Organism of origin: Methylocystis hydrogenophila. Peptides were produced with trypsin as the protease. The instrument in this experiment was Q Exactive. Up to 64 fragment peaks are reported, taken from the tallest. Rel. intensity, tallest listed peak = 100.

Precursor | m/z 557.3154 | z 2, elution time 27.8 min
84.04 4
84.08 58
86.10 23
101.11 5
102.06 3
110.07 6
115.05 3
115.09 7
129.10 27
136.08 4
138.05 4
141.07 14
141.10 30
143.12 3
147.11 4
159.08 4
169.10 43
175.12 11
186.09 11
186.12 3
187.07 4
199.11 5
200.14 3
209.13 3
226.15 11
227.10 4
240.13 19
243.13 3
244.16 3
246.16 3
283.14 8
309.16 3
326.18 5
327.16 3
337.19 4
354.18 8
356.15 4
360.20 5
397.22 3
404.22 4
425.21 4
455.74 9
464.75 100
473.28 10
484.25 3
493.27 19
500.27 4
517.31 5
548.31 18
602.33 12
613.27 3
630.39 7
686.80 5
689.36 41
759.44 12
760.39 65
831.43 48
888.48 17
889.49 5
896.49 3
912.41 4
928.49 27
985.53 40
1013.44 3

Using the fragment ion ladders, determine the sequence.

Precursor (2+) at m/z 557.3154: neutral mass 1112.616 Da.

y series (read from the C-terminus; start 19.018, water plus a proton):
y1 175.12: +156.10 = R
y3 404.22: +229.10 = possibly Q + T
y4 517.31: +113.09 = L/I
y5 630.39: +113.08 = L/I
y6 759.44: +129.05 = E
y7 888.48: +129.04 = E
y8 985.53: +97.05 = P
How far from the last y ion to MH+? 128.09 = K

That gives KPEELL<gap 229.10>R; these steps do not settle the rest. Each L may be isoleucine.

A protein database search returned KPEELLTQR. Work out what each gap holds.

Gap 229.10 -> TQ (229.106)
Its calculated mass is 1112.619 Da, and the precursor gives 1112.616.

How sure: 0.99
Identified fragments: immonium K-NH3 at 84.08 | y_8 at 985.53 | immonium L/I at 86.10 | y_8^2 at 493.27 | prec-H2O^2 at 548.31 | y_7 at 888.48 | y_6 at 759.44 | b_2 at 226.15 | y_1 at 175.12 | y_5 at 630.39 | a_1 at 101.11 | y_4 at 517.31 | y_3 at 404.22 | immonium E-H2O at 84.04 | b_3-H2O at 337.19 | internal PEE at 356.15 | b_2-NH3 at 209.13 | immonium E at 102.06
Another precursor seems to contribute: GGAPAASELNAR/2 at m/z 557.29, with b_2 at 115.05 | b_3 at 186.09 | y_2 at 246.16 | b_4 at 283.14 | b_5 at 354.18 | y_3 at 360.20 | b_6 at 425.21 | y_4 at 473.28 | y_5 at 602.33 | y_6 at 689.36 | y_7 at 760.39 | y_8 at 831.43 | y_9 at 928.49